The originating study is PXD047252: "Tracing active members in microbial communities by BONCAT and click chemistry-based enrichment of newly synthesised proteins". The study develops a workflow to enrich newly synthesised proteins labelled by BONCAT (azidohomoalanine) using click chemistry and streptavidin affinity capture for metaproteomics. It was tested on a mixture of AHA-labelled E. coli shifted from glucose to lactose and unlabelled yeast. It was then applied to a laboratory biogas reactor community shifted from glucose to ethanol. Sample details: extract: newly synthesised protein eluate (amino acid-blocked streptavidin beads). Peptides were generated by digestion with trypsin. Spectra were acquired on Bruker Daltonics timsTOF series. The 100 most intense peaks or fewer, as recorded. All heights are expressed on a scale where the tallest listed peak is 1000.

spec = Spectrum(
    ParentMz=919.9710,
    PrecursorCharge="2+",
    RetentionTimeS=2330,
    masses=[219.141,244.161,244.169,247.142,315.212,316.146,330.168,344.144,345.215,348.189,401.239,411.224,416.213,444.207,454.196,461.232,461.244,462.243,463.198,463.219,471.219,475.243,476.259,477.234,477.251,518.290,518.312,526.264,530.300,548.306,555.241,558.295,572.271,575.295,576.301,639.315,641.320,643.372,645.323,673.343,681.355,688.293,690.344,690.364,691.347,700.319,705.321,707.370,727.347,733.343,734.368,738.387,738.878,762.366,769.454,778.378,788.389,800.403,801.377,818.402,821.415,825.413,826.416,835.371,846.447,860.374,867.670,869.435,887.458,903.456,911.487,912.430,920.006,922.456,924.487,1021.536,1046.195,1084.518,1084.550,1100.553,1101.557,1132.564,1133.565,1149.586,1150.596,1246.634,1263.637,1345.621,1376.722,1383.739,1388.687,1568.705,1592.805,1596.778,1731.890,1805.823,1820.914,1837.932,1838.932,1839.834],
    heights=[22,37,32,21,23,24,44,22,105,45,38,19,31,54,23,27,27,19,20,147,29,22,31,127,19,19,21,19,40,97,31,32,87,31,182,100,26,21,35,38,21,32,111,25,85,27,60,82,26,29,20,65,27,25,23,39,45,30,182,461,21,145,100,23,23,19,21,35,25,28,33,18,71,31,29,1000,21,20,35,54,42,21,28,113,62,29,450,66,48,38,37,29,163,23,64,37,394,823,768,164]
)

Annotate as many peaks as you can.
244.169 → y2
345.215 → y3
476.259 → y4
639.315 → y5
738.387 → y6
825.413 → y7
924.487 → y8
1021.536 → y9
1149.586 → y10
575.295 → y10^2
1263.637 → y11
1376.722 → y12
1592.805 → y14
846.447 → y15^2
247.142 → b2
348.189 → b3
463.219 → b4
576.301 → b5
690.344 → b6
818.402 → b7
1132.564 → y10-NH3
1246.634 → y11-NH3
788.389 → y14-NH3^2
558.295 → b5-H2O
800.403 → b7-H2O
801.377 → b7-NH3
1084.518 → b10-NH3
548.306 → a5
1838.932 → precursor
330.168 → internal TDL
444.207 → internal TDLN
471.219 → internal DLNQ
691.347 → b6 iso1
826.416 → y7 iso1
1133.565 → y10-NH3 iso1
1150.596 → y10 iso1

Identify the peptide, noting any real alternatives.
FVTDLNQPVSVYMTPK
Match probability: 0.99